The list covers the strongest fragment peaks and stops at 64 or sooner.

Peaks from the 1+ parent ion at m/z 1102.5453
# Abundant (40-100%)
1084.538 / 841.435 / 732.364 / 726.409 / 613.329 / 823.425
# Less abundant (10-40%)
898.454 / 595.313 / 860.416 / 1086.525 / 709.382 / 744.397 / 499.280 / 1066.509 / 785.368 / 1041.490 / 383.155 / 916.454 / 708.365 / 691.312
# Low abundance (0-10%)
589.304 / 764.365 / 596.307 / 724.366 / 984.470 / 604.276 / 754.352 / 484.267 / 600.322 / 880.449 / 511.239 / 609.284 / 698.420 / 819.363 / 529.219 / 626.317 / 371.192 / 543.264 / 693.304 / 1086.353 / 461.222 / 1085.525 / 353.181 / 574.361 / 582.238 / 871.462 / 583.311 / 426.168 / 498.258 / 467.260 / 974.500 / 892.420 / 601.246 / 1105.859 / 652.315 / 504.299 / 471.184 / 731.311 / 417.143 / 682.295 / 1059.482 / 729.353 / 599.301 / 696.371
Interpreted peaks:
ion	m/z
y5	604.276
y6	732.364
y7	860.416
b3	371.192
b4	499.280
b5	613.329
b6	726.409
b7	841.435
b8	898.454
b5-18	595.313
b5-17	596.307
b6-17	709.382
b7-18	823.425
b8-18	880.449
a6	698.420
precursor-18	1084.538
precursor-17	1085.525
Assignment: EIQKNIDGW (almost certain)
Cleavages seen: 7 of 8; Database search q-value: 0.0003; Precursor neutral mass: 1101.538 Da

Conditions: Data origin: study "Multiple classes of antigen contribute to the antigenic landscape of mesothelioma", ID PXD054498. Taxon: Homo sapiens. The samples were not digested with a protease. Measured on Bruker Daltonics timsTOF series.